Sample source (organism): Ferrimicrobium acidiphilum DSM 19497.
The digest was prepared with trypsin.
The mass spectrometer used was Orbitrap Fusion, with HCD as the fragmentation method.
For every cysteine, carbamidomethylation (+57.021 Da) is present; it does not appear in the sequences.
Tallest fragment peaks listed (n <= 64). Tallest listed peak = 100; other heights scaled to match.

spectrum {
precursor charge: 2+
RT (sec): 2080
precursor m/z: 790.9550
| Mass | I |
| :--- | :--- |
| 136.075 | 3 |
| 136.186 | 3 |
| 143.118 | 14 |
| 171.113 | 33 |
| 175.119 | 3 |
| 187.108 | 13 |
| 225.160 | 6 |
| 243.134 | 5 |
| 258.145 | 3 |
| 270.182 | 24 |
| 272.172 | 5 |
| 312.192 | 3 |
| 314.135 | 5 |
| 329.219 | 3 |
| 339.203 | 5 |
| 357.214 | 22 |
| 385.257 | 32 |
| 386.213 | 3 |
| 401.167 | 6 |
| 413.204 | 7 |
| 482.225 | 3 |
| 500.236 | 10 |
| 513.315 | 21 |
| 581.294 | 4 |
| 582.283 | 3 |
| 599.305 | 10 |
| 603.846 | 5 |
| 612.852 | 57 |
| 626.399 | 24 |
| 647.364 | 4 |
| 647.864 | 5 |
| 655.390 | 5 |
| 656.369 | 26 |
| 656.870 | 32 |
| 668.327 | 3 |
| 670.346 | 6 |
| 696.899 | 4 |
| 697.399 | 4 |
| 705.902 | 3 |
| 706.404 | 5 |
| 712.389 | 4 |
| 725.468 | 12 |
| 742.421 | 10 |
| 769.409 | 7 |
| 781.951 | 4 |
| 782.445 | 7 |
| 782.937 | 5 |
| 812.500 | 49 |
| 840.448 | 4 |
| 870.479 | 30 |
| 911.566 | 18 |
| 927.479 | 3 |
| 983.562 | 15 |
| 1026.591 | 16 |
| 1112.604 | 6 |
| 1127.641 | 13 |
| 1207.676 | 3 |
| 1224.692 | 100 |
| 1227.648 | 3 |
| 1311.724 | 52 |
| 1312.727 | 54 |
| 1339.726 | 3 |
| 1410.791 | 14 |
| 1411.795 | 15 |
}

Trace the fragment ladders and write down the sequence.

Neutral mass 1579.895 Da (precursor m/z 790.9550, 2+).

From a start of water plus a proton (19.018), the y ions read from the C-terminal end:
y1 175.119: +156.101 = R
y3 385.257: +210.138 = maybe L/I + P; order not shown
y4 513.315: +128.058 = Q
y5 626.399: +113.084 = L/I
y6 725.468: +99.069 = V
y7 812.500: +87.032 = S
y8 911.566: +99.066 = V
y9 1026.591: +115.025 = D
y10 1127.641: +101.050 = T
y11 1224.692: +97.051 = P
y12 1311.724: +87.032 = S
y13 1410.791: +99.067 = V
From the final y ion to the full peptide (MH+): 170.11 = maybe A + V, or G + L/I; order not shown

Reading from the N-terminal end, the b series starts at a proton (1.007):
b2 171.113: +170.106 = maybe A + V, or G + L/I; order not shown
b3 270.182: +99.069 = V
b4 357.214: +87.032 = S
b 670.346: +313.132 = a gap, not read here
b 769.409: +99.063 = V

The steps fix [170.106]VSPTDVSVLQ[210.138]R, where a mass stands for residues that they leave open. L stands for leucine or isoleucine, which have the same mass.

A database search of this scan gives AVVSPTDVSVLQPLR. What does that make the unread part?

AV weighs 170.106, for the gap of 170.106.
PL weighs 210.137, for the gap of 210.138.
Its calculated mass is 1579.893 Da, and the precursor gives 1579.895.

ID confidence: 99%
Fragment ions: 1224.692: y(11) | 612.852: y(11)++ | 1312.727: y(12) isotope | 1311.724: y(12) | 812.500: y(7) | 171.113: b(2) | 385.257: y(3) | 656.870: y(12)++ isotope | 656.369: y(12)++ | 626.399: y(5) | 270.182: b(3) | 357.214: b(4) | 513.315: y(4) | 911.566: y(8) | 1026.591: y(9) | 1411.795: y(13) isotope | 143.118: a(2) | 1410.791: y(13) | 1127.641: y(10) | 187.108: internal VS | 725.468: y(6) | 599.305: internal PTDVSV | 500.236: internal PTDVS | 782.445: p-NH3++ | 769.409: b(8) | 413.204: internal PTDV | 670.346: b(7) | 401.167: internal SPTD | 647.864: y(12)-H2O++ isotope | 603.846: y(11)-H2O++ | 706.404: y(13)++ isotope | 314.135: internal PTD | 339.203: b(4)-H2O | 647.364: y(12)-H2O++ | 781.951: p-H2O++ | 697.399: y(13)-H2O++ isotope | 696.899: y(13)-H2O++ | 175.119: y(1) | 329.219: a(4) | 705.902: y(13)++ | 1207.676: y(11)-NH3